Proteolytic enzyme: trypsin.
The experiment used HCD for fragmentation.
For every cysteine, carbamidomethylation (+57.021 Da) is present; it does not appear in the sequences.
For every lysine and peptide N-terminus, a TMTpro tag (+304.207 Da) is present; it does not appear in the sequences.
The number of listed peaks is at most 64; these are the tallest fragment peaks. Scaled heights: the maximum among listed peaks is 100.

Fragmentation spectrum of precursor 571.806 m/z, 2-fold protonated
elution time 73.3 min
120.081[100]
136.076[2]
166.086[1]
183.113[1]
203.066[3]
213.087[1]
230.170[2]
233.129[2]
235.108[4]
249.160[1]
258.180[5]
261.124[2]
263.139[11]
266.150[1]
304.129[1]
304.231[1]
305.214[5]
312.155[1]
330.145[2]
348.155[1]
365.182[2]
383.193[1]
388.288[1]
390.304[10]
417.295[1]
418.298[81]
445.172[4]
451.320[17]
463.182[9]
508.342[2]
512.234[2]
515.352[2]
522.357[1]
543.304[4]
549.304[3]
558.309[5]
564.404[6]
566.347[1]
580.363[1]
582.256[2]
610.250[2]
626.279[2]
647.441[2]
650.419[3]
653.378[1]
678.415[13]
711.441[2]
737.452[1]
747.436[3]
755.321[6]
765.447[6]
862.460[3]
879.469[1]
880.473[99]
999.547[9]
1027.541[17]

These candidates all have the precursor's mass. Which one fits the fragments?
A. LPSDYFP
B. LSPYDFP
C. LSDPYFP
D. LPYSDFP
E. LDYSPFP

D
Matched fragment ions of the b and y series: 5 for A, 5 for B, 4 for C, 7 for D and 4 for E.

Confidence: 0.95
Peak identities: 120.081 = immonium F | 136.076 = immonium Y | 203.066 = internal SD | 233.129 = internal PY-28 | 261.124 = internal PY | 263.139 = y2 | 305.214 = whole tag | 330.145 = internal PYS-18 | 348.155 = internal PYS | 390.304 = a1 | 418.298 = b1 | 463.182 = internal PYSD | 515.352 = b2 | 610.250 = y5-18 | 650.419 = a3 | 678.415 = b3 | 737.452 = a4 | 747.436 = b4-18 | 765.447 = b4 | 862.460 = b5-18 | 880.473 = b5 | 999.547 = a6 | 1027.541 = b6